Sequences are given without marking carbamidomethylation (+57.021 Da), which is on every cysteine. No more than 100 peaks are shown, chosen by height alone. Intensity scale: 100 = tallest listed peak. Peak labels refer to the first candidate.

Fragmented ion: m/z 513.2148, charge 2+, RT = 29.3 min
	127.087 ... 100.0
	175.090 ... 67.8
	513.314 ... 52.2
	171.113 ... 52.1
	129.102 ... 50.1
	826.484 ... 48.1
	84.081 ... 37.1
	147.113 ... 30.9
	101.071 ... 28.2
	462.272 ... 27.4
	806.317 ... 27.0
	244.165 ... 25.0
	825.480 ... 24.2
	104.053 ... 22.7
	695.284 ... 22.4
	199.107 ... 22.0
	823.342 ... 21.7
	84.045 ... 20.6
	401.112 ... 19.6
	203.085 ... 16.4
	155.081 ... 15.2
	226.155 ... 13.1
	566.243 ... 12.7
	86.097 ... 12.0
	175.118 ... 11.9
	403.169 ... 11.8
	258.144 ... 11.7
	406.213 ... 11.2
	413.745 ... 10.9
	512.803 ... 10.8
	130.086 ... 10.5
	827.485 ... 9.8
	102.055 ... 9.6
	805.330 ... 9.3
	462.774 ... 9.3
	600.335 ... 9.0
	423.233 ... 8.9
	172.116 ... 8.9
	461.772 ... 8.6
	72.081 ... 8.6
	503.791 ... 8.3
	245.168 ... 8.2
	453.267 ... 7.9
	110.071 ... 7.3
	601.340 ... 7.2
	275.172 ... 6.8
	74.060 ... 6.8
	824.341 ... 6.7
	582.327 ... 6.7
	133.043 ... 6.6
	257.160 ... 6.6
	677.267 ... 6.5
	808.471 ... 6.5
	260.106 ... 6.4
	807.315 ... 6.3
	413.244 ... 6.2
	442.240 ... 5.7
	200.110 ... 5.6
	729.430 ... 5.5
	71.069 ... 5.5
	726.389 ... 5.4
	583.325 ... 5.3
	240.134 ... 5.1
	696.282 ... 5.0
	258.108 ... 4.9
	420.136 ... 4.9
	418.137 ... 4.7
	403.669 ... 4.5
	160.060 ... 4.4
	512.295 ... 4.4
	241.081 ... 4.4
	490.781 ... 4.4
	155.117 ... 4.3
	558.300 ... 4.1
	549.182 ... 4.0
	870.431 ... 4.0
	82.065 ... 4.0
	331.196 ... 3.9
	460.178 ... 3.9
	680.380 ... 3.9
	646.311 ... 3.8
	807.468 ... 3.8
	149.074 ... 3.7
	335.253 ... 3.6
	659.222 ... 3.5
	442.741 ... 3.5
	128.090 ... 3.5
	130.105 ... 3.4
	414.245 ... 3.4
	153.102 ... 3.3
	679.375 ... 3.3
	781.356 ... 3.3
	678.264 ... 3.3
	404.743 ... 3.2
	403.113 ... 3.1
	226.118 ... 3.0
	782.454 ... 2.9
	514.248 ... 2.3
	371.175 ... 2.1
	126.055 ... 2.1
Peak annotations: y(1) = 147.113, y(2) = 275.172, y(3) = 406.213, y(4) = 566.243, y(5) = 695.284, y(6) = 823.342, b(2) = 203.085, y(1)-H2O = 129.102, y(1)-NH3 = 130.086, y(2)-H2O = 257.160, y(2)-NH3 = 258.144, y(5)-H2O = 677.267, y(6)-H2O = 805.330, y(6)-NH3 = 806.317, y(6)-H2O++ = 403.169, a(2) = 175.090, int(QEC) = 418.137, int(CMQ) = 420.136, int(MQEC) = 549.182, E-H2O immonium = 84.045, K-NH3 immonium = 84.081, Q immonium = 101.071, E immonium = 102.055, M immonium = 104.053, C(cam) immonium = 133.043, y(1)-H2O iso1 = 130.105, y(6)-H2O++ iso1 = 403.669, y(5) iso1 = 696.282, y(6)-NH3 iso1 = 807.315, y(6) iso1 = 824.341
Sequence: AMQECMQK
Confidence in the match: very high, 99%
Next best: none
PTMs: only the fixed ones | Calculated monoisotopic mass: 1024.4140 Da | Share of listed intensity explained: 40% | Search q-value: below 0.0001 | Residues whose order the peaks leave open: A1-M2

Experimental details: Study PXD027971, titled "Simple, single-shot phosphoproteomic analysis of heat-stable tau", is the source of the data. Organisms in this study: Macaca mulatta and Rattus norvegicus. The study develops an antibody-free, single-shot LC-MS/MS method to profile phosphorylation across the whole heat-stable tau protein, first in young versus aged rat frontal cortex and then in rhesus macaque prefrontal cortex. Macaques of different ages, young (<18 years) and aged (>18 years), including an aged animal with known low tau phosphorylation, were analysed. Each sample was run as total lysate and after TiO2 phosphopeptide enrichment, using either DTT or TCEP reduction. Sample conditions: material: dorsolateral prefrontal cortex; time: 15.5 years of age; age group: young; extract: heat-stable fraction, total lysate (unenriched). Digestion: trypsin. Note that the instrument was Q Exactive.